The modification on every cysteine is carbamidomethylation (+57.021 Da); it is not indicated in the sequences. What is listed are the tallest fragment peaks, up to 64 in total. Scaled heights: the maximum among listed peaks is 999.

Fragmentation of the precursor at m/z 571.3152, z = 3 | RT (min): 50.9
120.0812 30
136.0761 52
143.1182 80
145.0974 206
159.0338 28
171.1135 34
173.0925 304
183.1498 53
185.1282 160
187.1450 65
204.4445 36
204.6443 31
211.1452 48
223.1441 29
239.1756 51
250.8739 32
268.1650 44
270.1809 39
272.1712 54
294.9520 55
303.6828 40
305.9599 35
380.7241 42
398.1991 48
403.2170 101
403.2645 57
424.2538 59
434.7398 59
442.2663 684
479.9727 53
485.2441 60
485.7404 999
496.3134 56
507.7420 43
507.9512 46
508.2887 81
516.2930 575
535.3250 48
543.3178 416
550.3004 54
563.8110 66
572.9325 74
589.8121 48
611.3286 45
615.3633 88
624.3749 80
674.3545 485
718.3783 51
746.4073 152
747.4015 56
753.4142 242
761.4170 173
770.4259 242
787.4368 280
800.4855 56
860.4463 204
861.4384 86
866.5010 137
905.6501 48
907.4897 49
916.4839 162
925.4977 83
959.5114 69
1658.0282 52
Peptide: ATPLLQTAEIMTPPTK - 99%
Modifications: none
Formula: C76H130N18O24S
Matched intensity: 42%
Source protein: Endothelin receptor type B (EDNRB, P24530)
Residues: 36-51
Taxon: Homo sapiens
Neutral mass: 1710.924 Da
Peak annotations: 442.2663 -> y_4 | 674.3545 -> y_6 | 543.3178 -> y_5 | 173.0925 -> b_2 | 787.4368 -> y_7 | 770.4259 -> y_14^2 | 145.0974 -> a_2 | 761.4170 -> y_14-H2O^2 | 916.4839 -> y_8 | 925.4977 -> b_9 | 624.3749 -> b_6 | 424.2538 -> y_4-H2O | 496.3134 -> b_5 | 183.1498 -> int. PL-CO | 907.4897 -> b_9-H2O | 211.1452 -> int. PL

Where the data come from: Sample source (organism): Homo sapiens. Peptides were produced with trypsin as the protease. Dissociation method: HCD.